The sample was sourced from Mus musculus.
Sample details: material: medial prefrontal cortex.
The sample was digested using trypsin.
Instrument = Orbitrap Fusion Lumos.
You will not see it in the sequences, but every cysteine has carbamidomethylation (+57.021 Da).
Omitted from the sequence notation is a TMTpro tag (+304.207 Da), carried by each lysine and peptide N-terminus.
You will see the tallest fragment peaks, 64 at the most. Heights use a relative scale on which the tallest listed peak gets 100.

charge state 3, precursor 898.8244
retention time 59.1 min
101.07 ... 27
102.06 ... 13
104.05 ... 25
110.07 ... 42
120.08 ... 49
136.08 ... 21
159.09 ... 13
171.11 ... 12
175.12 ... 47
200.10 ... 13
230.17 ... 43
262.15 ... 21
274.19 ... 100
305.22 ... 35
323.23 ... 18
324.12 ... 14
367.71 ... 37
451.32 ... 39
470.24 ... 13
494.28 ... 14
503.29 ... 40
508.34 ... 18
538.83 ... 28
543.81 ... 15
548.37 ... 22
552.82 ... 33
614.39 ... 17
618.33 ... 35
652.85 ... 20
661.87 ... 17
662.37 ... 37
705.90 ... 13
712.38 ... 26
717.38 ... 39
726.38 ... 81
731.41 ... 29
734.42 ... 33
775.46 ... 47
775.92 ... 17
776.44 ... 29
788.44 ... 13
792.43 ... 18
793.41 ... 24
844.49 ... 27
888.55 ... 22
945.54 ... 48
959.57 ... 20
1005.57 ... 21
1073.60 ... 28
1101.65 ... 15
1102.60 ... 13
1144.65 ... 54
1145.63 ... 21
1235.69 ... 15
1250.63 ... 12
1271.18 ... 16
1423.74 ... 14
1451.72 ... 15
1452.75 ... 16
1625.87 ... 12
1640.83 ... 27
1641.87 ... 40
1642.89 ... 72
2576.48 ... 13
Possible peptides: {"RTGDAISVMSEVAQTLLTQDVR": 0.99}
Mods: only the fixed ones; Molecular formula: C107[13C]7H197N31[15N]2O39S; Calculated mass: 2693.4343 Da; Precursor error: +6.3 ppm; Cleavages seen: 13 of 21; Protein match: 1-acyl-sn-glycerol-3-phosphate acyltransferase alpha (Agpat1, O35083); Observed mass: 2693.451 Da; Order not shown by the fragments: R1-D4, A5-S7, L17-D20
Ions assigned:
101.07: Imm-Q
102.06: Imm-E
104.05: Imm-M
171.11: internal VA
175.12: y1
200.10: internal AQ
274.19: y2
305.22: tag ion
367.71: b4(2+)
494.28: b7-18(2+)
503.29: b7(2+)
543.81: b8-18(2+)
552.82: b8(2+)
618.33: b9(2+)
652.85: b10-18(2+)
661.87: b10(2+)
717.38: b4-17
726.38: b11(2+)
731.41: y6
734.42: b4
775.92: b12(2+)
788.44: b5-17
844.49: y7
945.54: y8
1005.57: b7
1073.60: y9
1144.65: y10
1235.69: b9